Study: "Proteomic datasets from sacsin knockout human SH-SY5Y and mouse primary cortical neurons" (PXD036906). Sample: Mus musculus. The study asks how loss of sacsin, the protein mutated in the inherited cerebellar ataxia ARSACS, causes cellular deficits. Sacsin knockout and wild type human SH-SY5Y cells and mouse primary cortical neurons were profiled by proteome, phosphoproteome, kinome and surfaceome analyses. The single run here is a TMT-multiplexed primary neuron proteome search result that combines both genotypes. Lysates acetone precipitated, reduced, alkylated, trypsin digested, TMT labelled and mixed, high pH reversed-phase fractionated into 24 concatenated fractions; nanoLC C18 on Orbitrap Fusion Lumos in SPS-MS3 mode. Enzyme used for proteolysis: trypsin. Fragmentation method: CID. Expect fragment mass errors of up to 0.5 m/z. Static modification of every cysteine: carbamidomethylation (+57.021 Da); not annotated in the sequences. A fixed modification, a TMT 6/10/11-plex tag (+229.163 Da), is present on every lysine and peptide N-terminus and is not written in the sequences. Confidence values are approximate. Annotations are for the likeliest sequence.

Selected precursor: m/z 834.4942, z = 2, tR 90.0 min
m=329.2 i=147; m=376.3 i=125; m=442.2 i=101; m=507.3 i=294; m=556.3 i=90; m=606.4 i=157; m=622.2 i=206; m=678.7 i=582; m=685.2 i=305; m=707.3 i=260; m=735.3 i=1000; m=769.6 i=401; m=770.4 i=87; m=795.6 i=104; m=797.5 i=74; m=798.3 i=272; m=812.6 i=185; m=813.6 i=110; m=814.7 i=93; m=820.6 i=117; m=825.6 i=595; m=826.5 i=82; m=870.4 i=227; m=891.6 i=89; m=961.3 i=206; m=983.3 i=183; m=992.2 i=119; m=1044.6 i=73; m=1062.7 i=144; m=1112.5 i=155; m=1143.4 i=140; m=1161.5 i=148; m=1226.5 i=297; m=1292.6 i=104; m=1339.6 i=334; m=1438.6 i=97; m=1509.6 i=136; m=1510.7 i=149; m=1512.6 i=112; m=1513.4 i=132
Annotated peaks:
- 376.3: y1
- 507.3: y2
- 606.4: y3
- 707.3: y4
- 870.4: y5
- 983.3: y6
- 1112.5: y7
- 1226.5: y8
- 1339.6: y9
- 329.2: b1
- 442.2: b2
- 556.3: b3
- 685.2: b4
- 798.3: b5
- 961.3: b6
- 1062.7: b7
- 1161.5: b8
- 1292.6: b9
- 1044.6: b7-H2O
- 1143.4: b8-H2O
- 770.4: a5
- 825.6: p-H2O++
Sequence: VLNELYTVMK
P(correct): 0.99
Lower-ranked matches: -
Modified residues: only the fixed ones | Formula: C71[13C]8H132N14[15N]2O20S | Mass error: +0.3 ppm | Source protein: SLIT-ROBO Rho GTPase-activating protein 1 (Srgap1, Q91Z69) | Protein positions: 157-166 | Organism: Mus musculus | Neutral mass: 1666.974 Da | Order not shown by the fragments: none